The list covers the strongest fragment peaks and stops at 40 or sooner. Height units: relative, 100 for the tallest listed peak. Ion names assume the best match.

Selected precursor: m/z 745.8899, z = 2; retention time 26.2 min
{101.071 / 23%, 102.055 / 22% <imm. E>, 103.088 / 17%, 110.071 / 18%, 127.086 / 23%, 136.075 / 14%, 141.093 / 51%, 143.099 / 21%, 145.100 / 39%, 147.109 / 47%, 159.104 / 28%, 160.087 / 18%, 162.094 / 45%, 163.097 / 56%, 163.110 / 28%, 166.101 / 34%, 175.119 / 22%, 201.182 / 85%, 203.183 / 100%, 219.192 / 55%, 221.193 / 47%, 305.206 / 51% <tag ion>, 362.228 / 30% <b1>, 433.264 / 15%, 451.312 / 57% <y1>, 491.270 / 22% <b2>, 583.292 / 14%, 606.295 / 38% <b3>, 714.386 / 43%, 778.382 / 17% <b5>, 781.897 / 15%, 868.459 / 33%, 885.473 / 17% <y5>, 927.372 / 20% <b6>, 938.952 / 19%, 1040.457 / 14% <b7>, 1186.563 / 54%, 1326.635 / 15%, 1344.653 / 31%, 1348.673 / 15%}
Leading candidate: (itraq8)-GEDTAC(mmts)IK(itraq8), probability 0.99
Elemental formula: C48[13C]14H107N15[15N]2O20S2
Mass error: -5.2 ppm
Bond coverage: 6 of 7
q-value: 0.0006
Observed mass: 1489.765 Da
Order not shown by the fragments: T4-A5

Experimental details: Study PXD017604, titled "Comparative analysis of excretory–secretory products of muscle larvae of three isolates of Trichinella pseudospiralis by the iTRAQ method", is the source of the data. Species: Trichinella pseudospiralis. Experimental condition: material: excretory-secretory products of muscle larvae; time: muscle larva stage; isolates mixed: USA, Australia, Russia (2 channels each). Proteolysis was carried out with trypsin. Tandem mass spectra were obtained on Q Exactive.